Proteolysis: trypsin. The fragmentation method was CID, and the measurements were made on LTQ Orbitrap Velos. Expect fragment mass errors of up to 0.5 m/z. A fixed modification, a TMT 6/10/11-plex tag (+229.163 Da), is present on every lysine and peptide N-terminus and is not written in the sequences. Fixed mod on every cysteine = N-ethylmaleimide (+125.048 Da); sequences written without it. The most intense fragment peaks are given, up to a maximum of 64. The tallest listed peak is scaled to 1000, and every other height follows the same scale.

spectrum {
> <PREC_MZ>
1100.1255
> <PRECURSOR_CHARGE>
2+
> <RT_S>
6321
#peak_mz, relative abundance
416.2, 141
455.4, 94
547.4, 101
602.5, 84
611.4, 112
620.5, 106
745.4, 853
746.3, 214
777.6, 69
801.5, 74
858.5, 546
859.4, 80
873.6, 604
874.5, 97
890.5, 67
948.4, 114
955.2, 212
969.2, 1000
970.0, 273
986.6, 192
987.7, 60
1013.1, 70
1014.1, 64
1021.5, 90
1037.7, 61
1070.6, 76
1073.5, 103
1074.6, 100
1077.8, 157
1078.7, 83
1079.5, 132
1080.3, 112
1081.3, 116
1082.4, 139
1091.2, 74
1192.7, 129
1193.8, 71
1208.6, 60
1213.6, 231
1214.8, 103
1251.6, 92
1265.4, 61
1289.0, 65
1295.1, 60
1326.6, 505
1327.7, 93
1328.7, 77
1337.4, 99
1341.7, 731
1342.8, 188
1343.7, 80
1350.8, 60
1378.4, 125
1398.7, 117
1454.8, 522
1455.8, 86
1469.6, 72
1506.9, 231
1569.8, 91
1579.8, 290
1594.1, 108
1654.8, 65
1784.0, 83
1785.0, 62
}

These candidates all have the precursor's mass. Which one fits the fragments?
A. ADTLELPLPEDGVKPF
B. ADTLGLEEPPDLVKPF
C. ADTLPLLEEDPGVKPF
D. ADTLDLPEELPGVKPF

Answer: D

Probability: 0.99
Fragment matches: 620.5 [y3]; 873.6 [y6]; 986.6 [y7]; 1341.7 [y10]; 1454.8 [y11]; 1569.8 [y12]; 1784.0 [y14]; 416.2 [b2]; 745.4 [b5]; 858.5 [b6]; 1213.6 [b9]; 1326.6 [b10]; 1579.8 [b13]; 969.2 [b14^2+]; 602.5 [y3-H2O or a4]; 1091.2 [parent-H2O^2+]; 746.3 [b5 M+1]; 859.4 [b6 M+1]; 874.5 [y6 M+1]; 987.7 [y7 M+1]; 1214.8 [b9 M+1]; 1327.7 [b10 M+1]; 1342.8 [y10 M+1]; 1455.8 [y11 M+1]; 1785.0 [y14 M+1]